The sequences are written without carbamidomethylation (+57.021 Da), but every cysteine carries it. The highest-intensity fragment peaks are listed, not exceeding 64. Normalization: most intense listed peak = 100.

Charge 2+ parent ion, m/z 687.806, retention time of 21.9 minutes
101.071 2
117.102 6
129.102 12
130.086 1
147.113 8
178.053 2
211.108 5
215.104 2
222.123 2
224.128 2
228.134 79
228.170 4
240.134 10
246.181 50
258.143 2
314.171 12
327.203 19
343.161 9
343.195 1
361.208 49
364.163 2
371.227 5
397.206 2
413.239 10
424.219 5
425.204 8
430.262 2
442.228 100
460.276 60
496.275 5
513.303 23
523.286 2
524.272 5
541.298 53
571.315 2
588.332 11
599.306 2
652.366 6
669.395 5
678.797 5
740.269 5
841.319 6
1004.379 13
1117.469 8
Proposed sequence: EKIYTCSECGK - 0.75; alternatively EKLYTCSECGK - 0.15
Explained peaks, taking the likeliest candidate: {"y1": 147.113, "y3": 364.163, "y6": 740.269, "y7": 841.319, "y8": 1004.379, "y9": 1117.469, "b2": 258.143, "b3": 371.227, "y1-H2O": 129.102, "y1-NH3": 130.086, "b2-H2O": 240.134, "precursor-H2O²⁺": 678.797}

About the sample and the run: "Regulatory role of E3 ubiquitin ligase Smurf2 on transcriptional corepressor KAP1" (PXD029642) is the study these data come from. The sample under study is from Homo sapiens. Experimental condition: strain: HEK293T; material: cells; genotype: FLAG-KAP1 overexpression. The digesting enzyme was trypsin. Precursors were fragmented using HCD; instrument: Q Exactive.